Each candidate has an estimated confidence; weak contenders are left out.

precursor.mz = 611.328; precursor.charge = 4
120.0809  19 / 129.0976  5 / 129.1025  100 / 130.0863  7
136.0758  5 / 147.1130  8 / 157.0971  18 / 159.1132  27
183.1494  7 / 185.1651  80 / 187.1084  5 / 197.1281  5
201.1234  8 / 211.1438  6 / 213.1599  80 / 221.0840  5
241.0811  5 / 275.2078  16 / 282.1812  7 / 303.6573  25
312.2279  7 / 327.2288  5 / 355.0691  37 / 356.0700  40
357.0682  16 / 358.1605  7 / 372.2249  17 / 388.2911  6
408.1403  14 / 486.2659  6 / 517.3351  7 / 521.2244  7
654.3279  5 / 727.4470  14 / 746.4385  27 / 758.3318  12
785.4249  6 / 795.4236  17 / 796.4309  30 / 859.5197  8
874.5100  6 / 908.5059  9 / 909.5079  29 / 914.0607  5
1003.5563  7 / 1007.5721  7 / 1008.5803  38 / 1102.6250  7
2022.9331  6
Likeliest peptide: GVEEAKQELQEVVEFLKNPQK
Conf.: 90%
Mods: none | Theoretical neutral mass: 2441.2802 Da | From protein: ATP-dependent zinc metalloprotease YME1L1 (YME1L1, Q96TA2) | Taxon: Homo sapiens | Order taken from the database: G1-V2, E3-V12, L16-K17, P19-Q20
Marked peaks: 120.0809 -> F immonium, 129.1025 -> a2, 130.0863 -> y1-NH3, 147.1130 -> y1, 157.0971 -> b2, 358.1605 -> internal VEE, 372.2249 -> y3, 486.2659 -> y4, 727.4470 -> y6, 874.5100 -> y7, 1003.5563 -> y8, 1102.6250 -> y9

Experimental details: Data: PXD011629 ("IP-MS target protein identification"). Experimental condition: material: SDS-PAGE gel band of immunoprecipitate; treatment: immunoprecipitation with monoclonal antibody; extract: antibody pull-down, in-gel digest. The digesting enzyme was trypsin. Tandem mass spectra were obtained by HCD.